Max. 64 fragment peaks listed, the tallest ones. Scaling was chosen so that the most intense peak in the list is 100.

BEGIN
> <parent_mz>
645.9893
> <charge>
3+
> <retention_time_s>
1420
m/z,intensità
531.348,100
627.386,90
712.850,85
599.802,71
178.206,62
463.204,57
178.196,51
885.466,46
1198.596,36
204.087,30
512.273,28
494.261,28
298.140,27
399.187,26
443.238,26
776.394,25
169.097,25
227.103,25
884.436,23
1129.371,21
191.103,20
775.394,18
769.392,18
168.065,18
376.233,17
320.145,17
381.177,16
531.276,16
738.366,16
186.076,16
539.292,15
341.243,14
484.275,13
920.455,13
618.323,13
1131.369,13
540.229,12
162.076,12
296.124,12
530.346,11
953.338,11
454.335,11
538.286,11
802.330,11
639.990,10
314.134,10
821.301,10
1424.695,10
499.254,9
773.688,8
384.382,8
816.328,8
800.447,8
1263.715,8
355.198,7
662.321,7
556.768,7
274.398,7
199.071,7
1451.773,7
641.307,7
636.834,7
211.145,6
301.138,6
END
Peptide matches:
1. PAETLPEPSEPEKPKASE [0.90]
Mods: none
Molecular formula: C84H134N20O32
Monoisotopic mass: 1934.9473 Da
Precursor error: -0.6 ppm
Share of listed intensity explained: 41%
Backbone bonds with an ion: 7 of 17
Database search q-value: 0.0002
Taxon: Physcomitrium patens
Stretches of unproven order: P1-A2, P6-E7, P8-E10, P11-K13, P14-E18
Interpreted peaks:
169.097,b(2)
296.124,EPS-H2O internal
298.140,b(3)
314.134,EPS internal
355.198,PEK internal
381.177,b(4)-H2O
399.187,b(4)
443.238,y(8)(2+)
484.275,a(5)
494.261,b(5)-H2O
512.273,b(5)
531.276,y(5)
540.229,PEPSE internal
599.802,y(11)(2+)
639.990,p-H2O(3+)
712.850,y(13)(2+)
738.366,b(7)
769.392,y(14)(2+)
884.436,y(16)(2+)
885.466,y(8)
1198.596,y(11)
1424.695,y(13)

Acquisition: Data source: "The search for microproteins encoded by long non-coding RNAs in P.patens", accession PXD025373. The biological source of the sample is Physcomitrium patens. Sample conditions: material: gametophore; extract: endogenous peptides. Measurement was carried out with no protease digestion. Recorded with HCD fragmentation (instrument: Q Exactive HF).